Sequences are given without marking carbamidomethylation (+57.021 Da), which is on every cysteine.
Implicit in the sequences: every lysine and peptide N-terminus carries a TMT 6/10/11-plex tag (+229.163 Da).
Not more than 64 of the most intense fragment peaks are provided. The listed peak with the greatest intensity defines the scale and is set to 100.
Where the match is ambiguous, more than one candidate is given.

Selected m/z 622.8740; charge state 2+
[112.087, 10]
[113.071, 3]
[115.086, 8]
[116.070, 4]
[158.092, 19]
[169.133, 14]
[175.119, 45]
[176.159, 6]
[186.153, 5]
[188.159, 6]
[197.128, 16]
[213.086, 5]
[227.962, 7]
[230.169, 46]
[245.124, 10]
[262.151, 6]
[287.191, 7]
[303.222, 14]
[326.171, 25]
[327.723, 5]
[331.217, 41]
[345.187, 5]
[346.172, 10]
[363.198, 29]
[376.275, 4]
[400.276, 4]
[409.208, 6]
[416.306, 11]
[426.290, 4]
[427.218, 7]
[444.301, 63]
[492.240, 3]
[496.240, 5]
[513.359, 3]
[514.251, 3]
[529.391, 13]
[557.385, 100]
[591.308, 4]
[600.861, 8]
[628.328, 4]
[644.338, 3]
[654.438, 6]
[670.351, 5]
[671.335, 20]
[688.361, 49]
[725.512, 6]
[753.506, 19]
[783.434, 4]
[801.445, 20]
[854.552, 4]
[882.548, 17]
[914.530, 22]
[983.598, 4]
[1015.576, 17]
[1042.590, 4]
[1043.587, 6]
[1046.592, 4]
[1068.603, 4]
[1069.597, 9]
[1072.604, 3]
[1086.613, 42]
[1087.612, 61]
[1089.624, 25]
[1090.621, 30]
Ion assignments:
| m/z | ion |
|---|---|
| 175.119 | y1 |
| 262.151 | y2 |
| 363.198 | y3 |
| 492.240 | y4 |
| 591.308 | y5 |
| 688.361 | y6 |
| 801.445 | y7 |
| 914.530 | y8 |
| 331.217 | b1 |
| 444.301 | b2 |
| 557.385 | b3 |
| 654.438 | b4 |
| 753.506 | b5 |
| 882.548 | b6 |
| 983.598 | b7 |
| 158.092 | y1-NH3 |
| 245.124 | y2-NH3 |
| 345.187 | y3-H2O |
| 346.172 | y3-NH3 |
| 670.351 | y6-H2O |
| 671.335 | y6-NH3 |
| 783.434 | y7-H2O |
| 426.290 | b2-H2O |
| 303.222 | a1 |
| 416.306 | a2 |
| 529.391 | a3 |
| 725.512 | a5 |
| 854.552 | a6 |
| 169.133 | int. PV-CO |
| 197.128 | int. PV |
| 326.171 | int. PVE |
| 427.218 | int. PVET |
| 514.251 | int. PVETS |
| 112.087 | immonium R-NH3 |
| 230.169 | whole tag |
ID: TLLPVETSR
Estimated confidence: 99%
Could also be: none found
Mods: only the fixed ones
Theoretical neutral mass: 1243.7339 Da
Mass error: -0.4 ppm
Taxon: Drosophila melanogaster
Measured neutral mass: 1243.733 Da
Order not fixed by the main ion series: none

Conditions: Sampled organism(s): Drosophila melanogaster. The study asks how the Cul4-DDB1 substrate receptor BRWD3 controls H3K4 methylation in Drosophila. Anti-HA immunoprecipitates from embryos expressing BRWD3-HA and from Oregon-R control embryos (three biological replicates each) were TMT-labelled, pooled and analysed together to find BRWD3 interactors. Recorded for this sample: material: embryos; time: 18-24 h after egg laying; extract: anti-HA immunoprecipitation; mixed conditions: BRWD3-HA IP and Oregon-R control IP, 3 replicates each. Protease: trypsin. Instrument and fragmentation method: Orbitrap Fusion, HCD.